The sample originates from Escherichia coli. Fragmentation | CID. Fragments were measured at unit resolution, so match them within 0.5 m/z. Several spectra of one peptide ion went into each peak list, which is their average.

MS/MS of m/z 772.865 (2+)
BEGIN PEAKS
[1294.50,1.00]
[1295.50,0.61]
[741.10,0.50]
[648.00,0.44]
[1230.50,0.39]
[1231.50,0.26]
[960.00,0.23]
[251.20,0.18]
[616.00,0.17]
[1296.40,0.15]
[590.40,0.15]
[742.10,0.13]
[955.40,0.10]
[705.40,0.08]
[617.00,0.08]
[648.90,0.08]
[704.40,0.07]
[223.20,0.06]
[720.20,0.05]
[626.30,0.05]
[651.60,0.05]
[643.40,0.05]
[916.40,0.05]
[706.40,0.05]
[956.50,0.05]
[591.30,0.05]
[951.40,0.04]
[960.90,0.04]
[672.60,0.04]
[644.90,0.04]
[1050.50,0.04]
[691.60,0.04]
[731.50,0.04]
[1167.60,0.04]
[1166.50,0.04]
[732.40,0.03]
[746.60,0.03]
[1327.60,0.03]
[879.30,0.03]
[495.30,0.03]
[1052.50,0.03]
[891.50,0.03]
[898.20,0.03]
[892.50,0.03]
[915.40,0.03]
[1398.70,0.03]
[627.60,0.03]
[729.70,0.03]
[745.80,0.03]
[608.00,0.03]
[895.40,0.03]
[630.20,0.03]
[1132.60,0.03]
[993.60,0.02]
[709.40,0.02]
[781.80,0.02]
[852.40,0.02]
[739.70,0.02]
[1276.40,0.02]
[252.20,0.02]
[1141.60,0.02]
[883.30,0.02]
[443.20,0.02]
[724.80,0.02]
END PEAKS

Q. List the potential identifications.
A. {"HIPM(ox)VVM(ox)DWGEAK": "very high, 99%"}

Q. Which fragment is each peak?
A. y5 at 590.40; y6 at 705.40; y7 at 852.40; y8 at 951.40; y9 at 1050.50; y11 at 1294.50; y11^2+ at 648.00; y12^2+ at 704.40; b2 at 251.20; b4 at 495.30; b8 at 955.40; b9 at 1141.60; b11 at 1327.60; b12 at 1398.70; a2 at 223.20; y5 isotope at 591.30; y6 isotope at 706.40; b8 isotope at 956.50; y11 isotope at 1295.50